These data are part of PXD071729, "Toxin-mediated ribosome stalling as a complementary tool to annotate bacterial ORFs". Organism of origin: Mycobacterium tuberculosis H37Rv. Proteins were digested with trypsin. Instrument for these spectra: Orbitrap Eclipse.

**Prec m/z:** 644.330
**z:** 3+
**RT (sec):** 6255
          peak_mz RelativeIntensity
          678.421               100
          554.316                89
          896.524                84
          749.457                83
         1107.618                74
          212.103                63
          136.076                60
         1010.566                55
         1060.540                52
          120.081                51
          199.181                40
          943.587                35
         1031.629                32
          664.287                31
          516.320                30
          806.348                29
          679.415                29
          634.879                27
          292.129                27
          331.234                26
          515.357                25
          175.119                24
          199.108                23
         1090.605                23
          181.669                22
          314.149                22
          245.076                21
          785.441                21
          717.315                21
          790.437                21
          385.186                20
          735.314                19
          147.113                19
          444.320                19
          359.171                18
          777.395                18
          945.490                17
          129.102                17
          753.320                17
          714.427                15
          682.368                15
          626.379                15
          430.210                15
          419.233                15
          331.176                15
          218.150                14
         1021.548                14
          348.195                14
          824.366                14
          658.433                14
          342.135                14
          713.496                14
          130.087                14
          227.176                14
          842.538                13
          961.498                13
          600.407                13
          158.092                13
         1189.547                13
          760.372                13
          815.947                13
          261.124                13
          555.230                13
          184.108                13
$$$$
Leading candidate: YQGTMTAAPNFAYALLAK [99%]
PTMs: none
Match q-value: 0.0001
From protein: Putative ligase Rv1013 (pks16, O05598)
Residues: 245-262
Measured neutral mass: 1929.968 Da
Explained peaks: imm F 120.081; y1-H2O 129.102; y1-NH3 130.087; imm Y 136.076; y1 147.113; internal PN-CO 184.108; internal LL-CO 199.181; internal PN 212.103; y2 218.150; internal LL 227.176; b2 292.129; y3 331.234; internal YAL 348.195; internal PNF 359.171; internal APNF 430.210; y4 444.320; y5 515.357; y10^2+ 554.316; y6 678.421; b7-H2O 735.314; y7 749.457; b7 753.320; b8-H2O 806.348; b8 824.366; y8 896.524; y9 1010.566; y10-NH3 1090.605; y10 1107.618